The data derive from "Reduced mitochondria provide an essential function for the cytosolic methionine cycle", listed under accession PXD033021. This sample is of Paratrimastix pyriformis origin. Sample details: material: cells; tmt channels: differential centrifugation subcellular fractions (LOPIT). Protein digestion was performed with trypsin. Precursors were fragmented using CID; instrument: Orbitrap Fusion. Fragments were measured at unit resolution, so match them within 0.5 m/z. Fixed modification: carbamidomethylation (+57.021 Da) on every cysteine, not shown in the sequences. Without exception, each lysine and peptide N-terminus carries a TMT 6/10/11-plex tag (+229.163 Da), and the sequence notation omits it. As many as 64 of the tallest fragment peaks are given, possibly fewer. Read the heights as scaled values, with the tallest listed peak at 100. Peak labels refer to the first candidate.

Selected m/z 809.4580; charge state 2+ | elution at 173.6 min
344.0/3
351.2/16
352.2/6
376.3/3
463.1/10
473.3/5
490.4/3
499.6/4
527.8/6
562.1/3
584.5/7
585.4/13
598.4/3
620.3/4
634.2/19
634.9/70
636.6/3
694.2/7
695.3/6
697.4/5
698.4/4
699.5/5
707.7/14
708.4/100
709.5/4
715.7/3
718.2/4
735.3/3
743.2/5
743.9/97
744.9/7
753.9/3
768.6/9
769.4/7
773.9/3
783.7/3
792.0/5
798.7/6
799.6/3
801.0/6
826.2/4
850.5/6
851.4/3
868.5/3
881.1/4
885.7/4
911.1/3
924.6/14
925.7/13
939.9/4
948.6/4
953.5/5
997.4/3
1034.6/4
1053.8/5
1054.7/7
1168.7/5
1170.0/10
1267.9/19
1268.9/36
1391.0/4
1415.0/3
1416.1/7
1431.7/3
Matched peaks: 351.2 -> y3 +FAN, 694.2 -> y6 +EDV, 850.5 -> y8 +GV, 1034.6 -> y10 +LA, 584.5 -> b3 +LLQ, 768.6 -> b5 +LA, 924.6 -> b7 +GV, 1053.8 -> b8 +E, 1168.7 -> b9 +D, 1267.9 -> b10 +V, 1415.0 -> b11 +F, 851.4 -> y8 13C
Proposed peptide: LLQLAGVEDVFAN
Est. probability: 85%
Other candidates: something unlisted (prob. 15%)
PTMs: only the fixed ones; Formula: C71[13C]4H121N16[15N]O22; Precursor error: +2.3 ppm; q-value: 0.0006; Protein: Small ribosomal subunit protein uS5 (PAPYR_3438, A0ABQ9YN29); Location: 204-216; Protein's organism: Paratrimastix pyriformis; Residues whose order the peaks leave open: L1-Q3, L4-A5, G6-V7, A12-N13